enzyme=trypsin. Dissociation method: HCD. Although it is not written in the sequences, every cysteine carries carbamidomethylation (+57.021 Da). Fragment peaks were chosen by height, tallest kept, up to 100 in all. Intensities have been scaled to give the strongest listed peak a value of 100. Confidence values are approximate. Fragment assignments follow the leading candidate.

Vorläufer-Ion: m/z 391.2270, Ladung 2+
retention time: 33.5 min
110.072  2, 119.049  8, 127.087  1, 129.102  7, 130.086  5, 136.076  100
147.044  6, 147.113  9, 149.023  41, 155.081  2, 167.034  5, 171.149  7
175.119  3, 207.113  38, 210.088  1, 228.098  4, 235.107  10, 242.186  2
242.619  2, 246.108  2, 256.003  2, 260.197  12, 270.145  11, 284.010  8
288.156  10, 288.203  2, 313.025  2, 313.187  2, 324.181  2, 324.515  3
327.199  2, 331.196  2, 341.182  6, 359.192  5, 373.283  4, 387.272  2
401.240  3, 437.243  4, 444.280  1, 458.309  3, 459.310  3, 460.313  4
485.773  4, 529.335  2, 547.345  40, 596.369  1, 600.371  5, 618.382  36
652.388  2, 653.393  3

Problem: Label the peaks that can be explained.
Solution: y1 +K at 147.113 | y2 +L at 260.197 | y3 +L at 373.283 | y4 +S at 460.313 | y5 +S at 547.345 | y6 +A at 618.382 | b2 +YA at 235.107 | y1-H2O at 129.102 | y1-NH3 at 130.086 | y2-H2O at 242.186 | y5-H2O at 529.335 | y6-H2O at 600.371 | a2 at 207.113 | int ASS-H2O at 228.098 | int ASS at 246.108 | int SSL-H2O at 270.145 | int SSL at 288.156 | int ASSL at 359.192 | int SSLL at 401.240 | immonium Y at 136.076

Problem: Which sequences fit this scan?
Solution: YASSLLK
Assignment confidence: firm, 99%